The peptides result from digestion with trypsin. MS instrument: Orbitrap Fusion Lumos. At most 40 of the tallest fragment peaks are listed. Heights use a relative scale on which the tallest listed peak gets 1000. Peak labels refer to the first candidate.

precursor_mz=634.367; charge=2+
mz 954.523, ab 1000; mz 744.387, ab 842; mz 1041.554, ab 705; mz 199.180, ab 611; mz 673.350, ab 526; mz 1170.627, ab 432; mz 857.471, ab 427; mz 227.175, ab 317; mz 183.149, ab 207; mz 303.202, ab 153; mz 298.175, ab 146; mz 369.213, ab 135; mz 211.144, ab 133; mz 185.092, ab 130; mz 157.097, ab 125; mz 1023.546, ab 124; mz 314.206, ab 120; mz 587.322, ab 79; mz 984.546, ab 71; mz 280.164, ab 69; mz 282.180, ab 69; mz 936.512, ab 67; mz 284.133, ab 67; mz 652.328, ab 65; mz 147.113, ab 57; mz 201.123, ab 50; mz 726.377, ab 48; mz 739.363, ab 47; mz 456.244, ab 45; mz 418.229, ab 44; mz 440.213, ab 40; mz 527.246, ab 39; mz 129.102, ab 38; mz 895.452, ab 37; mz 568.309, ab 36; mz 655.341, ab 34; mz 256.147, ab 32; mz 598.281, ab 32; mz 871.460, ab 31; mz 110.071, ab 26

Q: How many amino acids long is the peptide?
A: It contains 13 residues.

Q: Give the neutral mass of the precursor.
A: Computed: 1266.719 Da. Method: (m/z − 1.00728) × 2.

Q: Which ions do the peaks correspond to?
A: 129.102 y1-H2O+ | 147.113 y1+ | 157.097 int. GV | 183.149 int. PL-CO | 185.092 int. SP | 199.180 a2+ | 201.123 int. IS | 211.144 int. PL | 227.175 b2+ | 280.164 int. ISP-H2O | 282.180 int. PLA | 298.175 int. ISP | 303.202 y3+ | 314.206 b3+ | 369.213 int. SPLA | 418.229 y4+ | 440.213 int. PADGV | 568.309 y6-H2O+ | 655.341 y7-H2O+ | 673.350 y7+ | 726.377 y8-H2O+ | 744.387 y8+ | 857.471 y9+ | 936.512 y10-H2O+ | 954.523 y10+ | 1023.546 y11-H2O+ | 1041.554 y11+

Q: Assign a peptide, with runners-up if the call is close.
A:
* LISPLASPADGVK, almost certain

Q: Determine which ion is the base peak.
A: m/z 954.523 corresponds to y10+, i.e. the last 10 residues (PLASPADGVK), charge 1+.

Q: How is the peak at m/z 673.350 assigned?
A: m/z 673.350, ion y7+, the last 7 residues (SPADGVK), charge 1+.

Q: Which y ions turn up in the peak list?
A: y1, y3, y4, y7, y8, y9, y10 and y11.

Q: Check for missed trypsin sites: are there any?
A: No, none.